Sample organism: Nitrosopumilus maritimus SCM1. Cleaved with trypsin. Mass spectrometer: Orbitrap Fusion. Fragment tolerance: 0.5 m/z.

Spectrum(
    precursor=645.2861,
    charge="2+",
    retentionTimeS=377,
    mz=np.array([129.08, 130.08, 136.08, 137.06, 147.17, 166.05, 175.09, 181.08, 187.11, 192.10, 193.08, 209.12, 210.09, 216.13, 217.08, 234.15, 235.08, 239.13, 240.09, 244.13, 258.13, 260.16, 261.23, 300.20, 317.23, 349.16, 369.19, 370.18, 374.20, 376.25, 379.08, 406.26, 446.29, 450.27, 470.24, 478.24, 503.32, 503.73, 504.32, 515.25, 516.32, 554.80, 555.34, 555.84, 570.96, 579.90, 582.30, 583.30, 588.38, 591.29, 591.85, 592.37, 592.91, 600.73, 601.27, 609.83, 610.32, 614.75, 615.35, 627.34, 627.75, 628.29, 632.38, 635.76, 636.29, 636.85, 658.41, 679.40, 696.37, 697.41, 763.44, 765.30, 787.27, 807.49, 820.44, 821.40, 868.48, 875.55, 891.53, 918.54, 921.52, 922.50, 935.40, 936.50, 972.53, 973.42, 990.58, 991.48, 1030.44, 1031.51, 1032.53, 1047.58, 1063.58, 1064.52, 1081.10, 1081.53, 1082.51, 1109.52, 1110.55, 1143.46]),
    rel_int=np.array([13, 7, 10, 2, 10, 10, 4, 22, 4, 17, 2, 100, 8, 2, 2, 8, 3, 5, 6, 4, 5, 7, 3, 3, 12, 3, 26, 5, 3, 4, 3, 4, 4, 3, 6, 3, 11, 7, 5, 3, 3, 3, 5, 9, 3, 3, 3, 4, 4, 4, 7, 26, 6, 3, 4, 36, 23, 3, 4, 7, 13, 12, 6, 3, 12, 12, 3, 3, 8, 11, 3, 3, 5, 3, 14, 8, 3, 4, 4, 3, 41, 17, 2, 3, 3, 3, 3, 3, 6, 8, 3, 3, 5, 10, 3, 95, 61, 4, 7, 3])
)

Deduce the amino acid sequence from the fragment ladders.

With a charge of 2+, the precursor at m/z 645.2861 amounts to 1288.558 Da as a neutral molecule.

The y series is read from the C-terminus and starts from water plus a proton (19.018):
y1 147.17: +128.15 = K/Q
y2 260.16: +112.99 = L/I
y3 317.23: +57.07 = G
y4 446.29: +129.06 = E
y5 503.32: +57.03 = G
y6 632.38: +129.06 = E
y7 763.44: +131.06 = M
y8 820.44: +57.00 = G
y9 921.52: +101.08 = T
y10 1081.53: +160.01 = C(+57.02)
Final y -> MH+: 208.03 = tentatively A + H, order unknown

b series, N-terminal end first, starting from the mass of a proton (1.007):
b2 209.12: +208.11 = tentatively A + H, order unknown
b3 369.19: +160.07 = C(+57.02)
b4 470.24: +101.05 = T
b6 658.41: +188.17 = tentatively G + M, or S + T, order unknown
b7 787.27: +128.86 = E
b ion 973.42: +186.15 = tentatively W, or A + D, or E + G, or S + V, order unknown
b ion 1030.44: +57.02 = G
b ion 1143.46: +113.02 = L/I
Gap from the last b ion to MH+ - H2O: 128.09 = K/Q

So far the sequence reads (208.11 Da)C(cam)TGMEGEGL(K/Q), with masses in place of the unread parts. Each L may be isoleucine.

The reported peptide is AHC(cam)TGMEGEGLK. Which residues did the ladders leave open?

Gap 208.11 -> AH (208.096)
Its calculated mass is 1288.554 Da, and the precursor gives 1288.558.

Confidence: 0.99
Peak annotations: 129.08 (y1-H2O) | 147.17 (y1) | 181.08 (a2) | 192.10 (b2-NH3) | 209.12 (b2) | 260.16 (y2) | 300.20 (y3-NH3) | 317.23 (y3) | 369.19 (b3) | 370.18 (b3 isotope) | 446.29 (y4) | 470.24 (b4) | 503.32 (y5) | 609.83 (y11++) | 615.35 (y6-NH3) | 632.38 (y6) | 636.29 (p-H2O++) | 658.41 (b6) | 763.44 (y7) | 787.27 (b7) | 820.44 (y8) | 821.40 (y8 isotope) | 921.52 (y9) | 922.50 (y9 isotope) | 973.42 (b9) | 1030.44 (b10) | 1063.58 (y10-H2O) | 1064.52 (y10-NH3) | 1081.53 (y10) | 1082.51 (y10 isotope) | 1143.46 (b11)